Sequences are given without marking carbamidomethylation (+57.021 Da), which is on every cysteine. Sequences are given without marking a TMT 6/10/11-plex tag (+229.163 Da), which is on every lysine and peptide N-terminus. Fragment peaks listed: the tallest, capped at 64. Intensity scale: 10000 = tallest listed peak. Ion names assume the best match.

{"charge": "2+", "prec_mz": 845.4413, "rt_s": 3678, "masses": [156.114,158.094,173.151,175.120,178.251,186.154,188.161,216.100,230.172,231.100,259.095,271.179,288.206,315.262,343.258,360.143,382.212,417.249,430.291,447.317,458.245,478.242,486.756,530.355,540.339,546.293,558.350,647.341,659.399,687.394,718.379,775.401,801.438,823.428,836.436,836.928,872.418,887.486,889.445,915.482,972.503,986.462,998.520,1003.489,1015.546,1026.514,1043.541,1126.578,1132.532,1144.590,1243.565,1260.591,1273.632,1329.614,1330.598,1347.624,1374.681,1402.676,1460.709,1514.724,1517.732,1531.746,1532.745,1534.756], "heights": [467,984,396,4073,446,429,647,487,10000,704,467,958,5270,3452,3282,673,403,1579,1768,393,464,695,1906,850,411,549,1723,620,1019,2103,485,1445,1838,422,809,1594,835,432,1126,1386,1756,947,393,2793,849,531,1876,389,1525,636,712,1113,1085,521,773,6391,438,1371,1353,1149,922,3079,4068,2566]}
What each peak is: 158.094 (y1-NH3), 175.120 (y1), 216.100 (int SQ), 230.172 (intact tag), 231.100 (int TE), 259.095 (int EE), 271.179 (y2-NH3), 288.206 (y2), 315.262 (a1), 343.258 (b1), 360.143 (int TEE), 417.249 (y3), 430.291 (b2), 530.355 (a3), 540.339 (b3-H2O), 546.293 (y4), 558.350 (b3), 647.341 (y5), 659.399 (a4), 687.394 (b4), 718.379 (y6), 775.401 (y7), 801.438 (b5), 836.436 (prec-H2O 2+), 836.928 (prec-NH3 2+), 872.418 (y8-NH3), 887.486 (a6), 889.445 (y8), 915.482 (b6), 972.503 (b7), 986.462 (y9-NH3), 1003.489 (y9), 1015.546 (a8), 1026.514 (b8-NH3), 1043.541 (b8), 1126.578 (b9-H2O), 1132.532 (y10), 1144.590 (b9), 1243.565 (y11-NH3), 1260.591 (y11), 1273.632 (b10), 1329.614 (y12-H2O), 1330.598 (y12-NH3), 1347.624 (y12), 1374.681 (a11), 1402.676 (b11)
Putative peptide: ISQENNGATEEIR
Est. probability: 0.99
Mods: only the fixed ones; Elemental formula: C66[13C]4H117N20[15N]O27; Monoisotopic mass: 1688.8532 Da; Backbone bonds with an ion: 12 of 12; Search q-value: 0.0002; Neutral mass: 1688.868 Da; Residues whose order the peaks leave open: none

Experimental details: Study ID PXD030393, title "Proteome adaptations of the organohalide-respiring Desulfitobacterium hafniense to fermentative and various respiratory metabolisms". Sample: Desulfitobacterium hafniense DCB-2. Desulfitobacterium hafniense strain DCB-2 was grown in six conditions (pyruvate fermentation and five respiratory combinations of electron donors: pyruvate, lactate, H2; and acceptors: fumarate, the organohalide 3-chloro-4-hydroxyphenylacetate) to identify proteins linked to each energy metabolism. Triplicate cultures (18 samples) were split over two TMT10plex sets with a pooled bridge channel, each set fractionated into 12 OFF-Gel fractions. Digestion protease: trypsin. Acquisition: HCD on Orbitrap Fusion Lumos.